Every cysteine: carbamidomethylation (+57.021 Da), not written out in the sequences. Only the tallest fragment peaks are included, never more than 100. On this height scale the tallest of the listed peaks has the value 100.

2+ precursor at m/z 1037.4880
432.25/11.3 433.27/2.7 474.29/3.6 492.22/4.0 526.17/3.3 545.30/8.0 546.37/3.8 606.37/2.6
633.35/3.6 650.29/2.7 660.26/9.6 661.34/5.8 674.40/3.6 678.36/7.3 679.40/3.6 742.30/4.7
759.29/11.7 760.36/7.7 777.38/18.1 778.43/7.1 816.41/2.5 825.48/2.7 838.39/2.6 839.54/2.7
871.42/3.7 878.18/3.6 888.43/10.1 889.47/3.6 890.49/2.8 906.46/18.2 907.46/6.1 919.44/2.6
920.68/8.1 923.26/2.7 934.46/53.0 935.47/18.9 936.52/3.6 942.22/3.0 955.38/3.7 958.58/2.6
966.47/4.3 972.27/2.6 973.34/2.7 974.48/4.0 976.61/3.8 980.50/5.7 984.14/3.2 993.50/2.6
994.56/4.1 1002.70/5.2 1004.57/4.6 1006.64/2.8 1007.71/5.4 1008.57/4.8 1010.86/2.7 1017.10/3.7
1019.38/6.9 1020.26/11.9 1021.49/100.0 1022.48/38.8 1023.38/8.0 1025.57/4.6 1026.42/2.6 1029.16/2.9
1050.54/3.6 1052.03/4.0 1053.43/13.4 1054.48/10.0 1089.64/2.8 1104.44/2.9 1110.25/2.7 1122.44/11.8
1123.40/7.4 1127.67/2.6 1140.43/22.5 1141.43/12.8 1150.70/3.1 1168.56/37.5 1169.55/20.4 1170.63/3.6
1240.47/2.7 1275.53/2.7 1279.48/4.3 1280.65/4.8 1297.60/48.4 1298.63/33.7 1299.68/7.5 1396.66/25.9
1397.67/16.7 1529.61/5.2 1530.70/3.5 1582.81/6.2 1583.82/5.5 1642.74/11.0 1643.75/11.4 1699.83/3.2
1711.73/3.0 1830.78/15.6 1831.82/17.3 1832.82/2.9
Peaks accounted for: 432.25 y4, 545.30 y5 +I, 674.40 y6 +E, 934.46 y8 +PY, 1021.49 y9 +S, 1168.56 y10 +F, 1297.60 y11 +E, 1396.66 y12 +V, 1582.81 y13 +W, 1711.73 y14 +E, 920.68 y15²⁺ +Q, 492.22 b4, 678.36 b5 +W, 777.38 b6 +V, 906.46 b7 +E, 1053.43 b8 +F, 1140.43 b9 +S, 1529.61 b12 +PYE, 1642.74 b13 +I, 1699.83 b14 +G, 1830.78 b15 +M, 1280.65 y11-NH3, 474.29 b4-H2O, 660.26 b5-H2O, 759.29 b6-H2O, 888.43 b7-H2O, 1122.44 b9-H2O, 650.29 a5, 433.27 y4+i, 546.37 y5+i, 679.40 b5+i, 778.43 b6+i, 907.46 b7+i, 935.47 y8+i, 1022.48 y9+i, 1054.48 b8+i, 1141.43 b9+i, 1169.55 y10+i, 1298.63 y11+i, 1397.67 y12+i, 1530.70 b12+i, 1583.82 y13+i, 1643.75 b13+i, 1831.82 b15+i
Rank 1: SFQEWVEFSPYEIGMPK
Probability: 99%
Formula: C98H136N20O28S | Monoisotopic mass: 2072.9554 Da | Mass error: +2.9 ppm | Explained intensity: 76% | Precursor neutral mass: 2072.961 Da

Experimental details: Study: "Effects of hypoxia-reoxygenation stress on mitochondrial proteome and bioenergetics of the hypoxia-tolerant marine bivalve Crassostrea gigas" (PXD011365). This one is from Magallana gigas. Sample conditions: material: gill mitochondria; extract: phosphoprotein-enriched mitochondrial proteins. Enzyme: trypsin. Low-resolution MS/MS; allow 0.5 m/z on fragment masses.